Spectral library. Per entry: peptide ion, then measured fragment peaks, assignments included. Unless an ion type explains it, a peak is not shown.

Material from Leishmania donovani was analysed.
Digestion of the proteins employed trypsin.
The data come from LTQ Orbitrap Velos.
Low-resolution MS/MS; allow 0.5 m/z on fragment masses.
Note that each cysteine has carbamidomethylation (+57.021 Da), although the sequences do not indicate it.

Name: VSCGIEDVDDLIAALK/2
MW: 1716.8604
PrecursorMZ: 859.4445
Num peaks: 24
314.04 4 y3-NH3
331.05 24 y3
376.09 6 a4
402.23 15 y4
489.16 6 a5
515.31 7 y5
517.15 9 b5
628.33 15 y6
629.14 8 y6 M+1
646.23 4 b6
725.28 6 y7-H2O
743.37 16 y7
766.31 6 y14(2+)
957.58 22 y9
975.44 5 b9
1055.50 12 y10-NH3
1072.41 15 y10
1183.58 17 y11-H2O
1201.63 100 y11
1316.59 9 b12
1371.36 22 y13
1440.61 6 b14-H2O
1458.42 6 b14
1571.67 11 b15
Estimated confidence: near certain, 99%

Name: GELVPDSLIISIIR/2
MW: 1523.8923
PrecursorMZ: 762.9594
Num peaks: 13
282.26 4 b3-H2O
300.08 15 b3
371.21 7 a4
383.43 4 y3-H2O
399.28 9 b4
401.30 3 y3
488.52 5 y4
601.60 4 y5
810.69 2 y7-NH3
924.60 2 b9
1029.90 3 y9
1037.86 8 b10
1126.76 100 y10
Estimated confidence: near certain, 99%

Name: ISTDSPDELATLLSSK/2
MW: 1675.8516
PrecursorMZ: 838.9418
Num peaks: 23
304.15 6 y3-NH3
321.13 19 y3
399.23 5 b4-H2O
434.30 22 y4
476.25 5 a5
486.30 12 b5-H2O
547.28 23 y5
648.45 27 y6
719.40 35 y7
961.58 8 y9
1011.50 6 b10-H2O
1029.44 13 b10
1076.57 13 y10
1112.57 6 b11-H2O
1173.61 100 y11
1174.74 23 y11 M+1
1225.68 5 b12-H2O
1243.70 11 b12 or y12-NH3
1260.64 37 y12
1338.64 7 b13-H2O
1357.71 11 y13-H2O
1375.69 36 y13
1476.86 5 y14
Estimated confidence: near certain, 99%

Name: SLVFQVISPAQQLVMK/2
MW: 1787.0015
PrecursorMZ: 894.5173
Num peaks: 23
282.15 6 b3-H2O
429.25 6 b4-H2O
490.30 4 y4
547.19 4 a5
575.29 4 b5
656.21 18 b6-H2O
674.31 14 b6
746.32 6 y6
769.40 16 b7-H2O
787.37 22 b7
788.37 5 b7 M+1
856.49 11 b8-H2O
914.45 55 y8
915.41 9 y8 M+1
983.51 4 y9-H2O
1001.45 100 y9
1002.45 13 y9 M+1
1097.60 5 y10-NH3
1114.59 59 y10
1213.65 17 y11
1341.81 4 y12
1510.77 9 b14
1641.82 4 b15
Estimated confidence: near certain, 99%

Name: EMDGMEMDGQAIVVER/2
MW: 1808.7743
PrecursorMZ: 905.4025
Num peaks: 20
304.03 14 y2
403.22 41 y3
415.10 25 b4-H2O
502.19 54 y4
546.05 9 b5-H2O
615.37 23 y5
675.19 16 b6-H2O
686.44 71 y6
775.43 8 y14(2+)
814.52 9 y7
871.47 40 y8
939.22 21 b8
986.47 62 y9
987.32 11 y9 M+1
1117.56 100 y10
1177.37 26 b11-H2O
1246.71 41 y11
1290.38 9 b12-H2O
1308.33 34 b12
1407.58 10 b13
Estimated confidence: near certain, 99%

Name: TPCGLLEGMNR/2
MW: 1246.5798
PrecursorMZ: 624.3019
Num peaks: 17
289.10 12 y2
331.09 35 a3
420.13 15 y3
477.14 100 y4
501.19 17 a5
511.27 26 b5-H2O
525.19 13 y9(2+)
529.22 20 b5
589.22 33 y5-NH3
701.33 21 y6-H2O
719.33 92 y6
753.33 14 b7-H2O
771.36 16 b7
832.44 13 y7
871.39 9 y8-H2O
889.48 47 y8
1049.46 34 y9
Estimated confidence: near certain, 99%